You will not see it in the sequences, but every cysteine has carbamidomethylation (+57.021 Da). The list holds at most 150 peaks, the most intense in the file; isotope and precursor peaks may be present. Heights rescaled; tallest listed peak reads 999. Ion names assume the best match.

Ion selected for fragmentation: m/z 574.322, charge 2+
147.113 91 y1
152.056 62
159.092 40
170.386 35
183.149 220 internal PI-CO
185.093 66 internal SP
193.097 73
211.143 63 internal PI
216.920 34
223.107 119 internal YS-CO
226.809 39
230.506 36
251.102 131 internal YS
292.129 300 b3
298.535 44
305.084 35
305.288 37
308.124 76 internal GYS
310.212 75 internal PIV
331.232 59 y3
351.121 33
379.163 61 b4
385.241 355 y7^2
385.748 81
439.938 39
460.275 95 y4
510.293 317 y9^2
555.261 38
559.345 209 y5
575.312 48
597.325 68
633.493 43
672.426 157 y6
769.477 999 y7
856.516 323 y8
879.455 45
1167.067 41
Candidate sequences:
  AGYSPIVEAIK	99%
Mods: none
Monoisotopic mass: 1146.6285 Da
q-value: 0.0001
Protein: Poly [ADP-ribose] polymerase tankyrase (tank-1, Q9TXQ1)
Location: 824-834
Protein's organism: Caenorhabditis elegans
Order not fixed by the main ion series: A1-G2, A9-I10

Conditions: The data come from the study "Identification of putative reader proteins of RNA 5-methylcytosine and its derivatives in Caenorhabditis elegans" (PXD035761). The origin of the sample is Caenorhabditis elegans. Sample details: material: whole worm lysate, RNA bait pulldown; time: gravid adult; medium: NGM plates with E. coli HB101. The digesting enzyme was trypsin. Acquired on Q Exactive. These are deconvoluted peaks, so an ion of higher charge, the precursor included, can appear at its 1+ m/z.